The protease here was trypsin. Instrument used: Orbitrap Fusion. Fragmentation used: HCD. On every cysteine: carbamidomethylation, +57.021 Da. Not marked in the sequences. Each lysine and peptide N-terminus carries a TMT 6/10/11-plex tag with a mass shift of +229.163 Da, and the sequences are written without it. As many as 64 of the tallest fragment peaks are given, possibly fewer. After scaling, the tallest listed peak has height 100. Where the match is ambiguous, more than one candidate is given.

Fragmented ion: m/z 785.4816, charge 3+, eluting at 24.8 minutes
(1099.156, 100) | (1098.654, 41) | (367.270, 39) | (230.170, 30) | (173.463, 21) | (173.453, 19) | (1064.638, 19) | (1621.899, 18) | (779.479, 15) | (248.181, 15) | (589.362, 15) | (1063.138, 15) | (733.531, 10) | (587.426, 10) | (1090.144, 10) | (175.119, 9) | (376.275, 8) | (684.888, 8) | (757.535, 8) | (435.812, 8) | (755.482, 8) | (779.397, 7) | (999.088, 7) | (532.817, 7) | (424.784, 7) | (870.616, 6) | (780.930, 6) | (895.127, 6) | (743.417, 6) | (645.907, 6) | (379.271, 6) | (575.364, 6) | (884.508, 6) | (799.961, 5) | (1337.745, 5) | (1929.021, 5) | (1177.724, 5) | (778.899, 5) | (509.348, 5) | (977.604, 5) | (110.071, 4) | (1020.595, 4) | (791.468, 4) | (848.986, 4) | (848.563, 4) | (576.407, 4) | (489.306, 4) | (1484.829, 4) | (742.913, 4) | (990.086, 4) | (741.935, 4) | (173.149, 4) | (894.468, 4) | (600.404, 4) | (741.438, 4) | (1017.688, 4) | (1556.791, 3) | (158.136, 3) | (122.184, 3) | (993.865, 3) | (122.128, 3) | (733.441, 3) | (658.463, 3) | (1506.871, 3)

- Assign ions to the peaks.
  230.170 cleaved tag; 367.270 y2^2; 376.275 y1; 379.271 b3^2; 424.784 y3^2; 435.812 b4^2; 489.306 y4^2; 509.348 b5^2; 532.817 y5^2; 587.426 b1; 589.362 b6^2; 645.907 b7^2; 658.463 b2; 733.531 y2; 742.913 y8^2; 743.417 y8^2 isotope; 757.535 b3; 779.479 p-18^3; 848.563 y3; 848.986 y10^2; 870.616 b4; 884.508 y11^2; 977.604 y4; 990.086 b11^2; 1017.688 b5; 1064.638 y5; 1177.724 b6; 1337.745 y7; 1484.829 y8; 1506.871 b9; 1621.899 b10

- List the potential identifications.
  KAVLFCLSEDKK, 0.99

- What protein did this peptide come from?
  Cofilin-1 (CFL1, P23528), residues 34 to 45.

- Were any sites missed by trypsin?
  Missed cleavage count: 2; located after K1 and K11.

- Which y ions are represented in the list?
  y1, y2, y3, y4, y5, y7, y8, y10 and y11.

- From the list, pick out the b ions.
  b1, b2, b3, b4, b5, b6, b7, b9, b10 and b11.